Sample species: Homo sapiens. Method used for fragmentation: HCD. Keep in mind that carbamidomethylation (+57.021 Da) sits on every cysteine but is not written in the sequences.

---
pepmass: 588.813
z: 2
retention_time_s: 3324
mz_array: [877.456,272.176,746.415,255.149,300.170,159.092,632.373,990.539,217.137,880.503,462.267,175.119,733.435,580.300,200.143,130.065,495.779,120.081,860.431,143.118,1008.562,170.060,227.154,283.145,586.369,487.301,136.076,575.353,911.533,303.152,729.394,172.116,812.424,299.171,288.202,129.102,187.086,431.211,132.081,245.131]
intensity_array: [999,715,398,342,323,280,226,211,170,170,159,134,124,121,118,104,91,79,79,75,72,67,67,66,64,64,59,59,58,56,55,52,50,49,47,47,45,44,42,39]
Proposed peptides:
- WLMNGLSSLR	99%
Modified residues: none
Matched intensity: 69%
Bond coverage: 8 of 9
Source protein: Rho GTPase-activating protein 22 (ARHGAP22, Q7Z5H3)
Protein positions: 460-469
Observed mass: 1175.611 Da
Labelled peaks: 159.09 Imm-W, 175.12 y1, 217.14 int(LM-CO), 245.13 int(LM), 272.18 a2, 288.20 y2, 300.17 b2, 431.21 b3, 462.27 y4, 495.78 y9++, 575.35 y5, 580.30 p-NH3++, 632.37 y6, 729.39 y7-NH3, 746.42 y7, 860.43 y8-NH3, 877.46 y8, 990.54 y9